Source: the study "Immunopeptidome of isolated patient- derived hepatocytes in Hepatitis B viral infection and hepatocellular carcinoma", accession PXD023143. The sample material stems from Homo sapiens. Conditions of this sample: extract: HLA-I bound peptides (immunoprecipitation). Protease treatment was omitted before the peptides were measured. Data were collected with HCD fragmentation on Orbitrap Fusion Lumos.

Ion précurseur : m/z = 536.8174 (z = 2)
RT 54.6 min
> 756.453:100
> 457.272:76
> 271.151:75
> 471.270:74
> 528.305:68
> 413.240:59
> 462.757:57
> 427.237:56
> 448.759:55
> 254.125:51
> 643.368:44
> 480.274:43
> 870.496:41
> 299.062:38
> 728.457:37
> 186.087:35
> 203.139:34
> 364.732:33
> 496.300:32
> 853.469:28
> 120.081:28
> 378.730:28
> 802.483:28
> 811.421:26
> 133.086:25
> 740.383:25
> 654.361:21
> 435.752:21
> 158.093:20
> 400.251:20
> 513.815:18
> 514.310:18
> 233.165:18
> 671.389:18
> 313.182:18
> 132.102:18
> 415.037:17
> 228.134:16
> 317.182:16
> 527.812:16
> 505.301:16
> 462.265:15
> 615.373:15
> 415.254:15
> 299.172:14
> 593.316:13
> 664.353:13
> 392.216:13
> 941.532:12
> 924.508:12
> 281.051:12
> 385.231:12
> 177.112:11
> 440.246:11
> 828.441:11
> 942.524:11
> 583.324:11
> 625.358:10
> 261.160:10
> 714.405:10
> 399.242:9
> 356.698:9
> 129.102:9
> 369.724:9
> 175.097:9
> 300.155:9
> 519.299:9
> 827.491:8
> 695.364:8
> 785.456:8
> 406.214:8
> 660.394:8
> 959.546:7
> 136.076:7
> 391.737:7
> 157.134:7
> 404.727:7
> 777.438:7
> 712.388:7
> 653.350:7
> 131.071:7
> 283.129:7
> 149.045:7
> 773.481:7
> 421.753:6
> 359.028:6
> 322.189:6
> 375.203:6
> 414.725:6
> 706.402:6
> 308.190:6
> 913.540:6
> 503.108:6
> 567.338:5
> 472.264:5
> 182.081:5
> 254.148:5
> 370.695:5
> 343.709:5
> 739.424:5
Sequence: NRPKFLNAL (prob. 0.99)
Mods: none
Monoisotopic mass: 1071.6189 Da
Organism: Homo sapiens
Residues whose order the peaks leave open: N1-R2, P3-K4
Peak assignments:
132.102,y1 +L
203.139,y2 +A
317.182,y3 +N
802.483,y7
271.151,b2 +NR
496.300,b4 +PK
643.368,b5 +F
322.189,b5^2
756.453,b6 +L
378.730,b6^2
870.496,b7 +N
435.752,b7^2
941.532,b8 +A
471.270,b8^2
299.172,y3-H2O
300.155,y3-NH3
413.240,y4-NH3
785.456,y7-NH3
254.125,b2-NH3
625.358,b5-H2O
313.182,b5-H2O^2
739.424,b6-NH3
369.724,b6-H2O^2
853.469,b7-NH3
427.237,b7-NH3^2
924.508,b8-NH3
462.265,b8-H2O^2
462.757,b8-NH3^2
615.373,a5
728.457,a6
913.540,a8
527.812,p-H2O^2
528.305,p-NH3^2
158.093,int(NA-CO)
186.087,int(NA)
228.134,int(LN)
233.165,int(FL-CO)
261.160,int(FL)
375.203,int(FLN)
671.389,int(PKFLNA)
120.081,imm(F)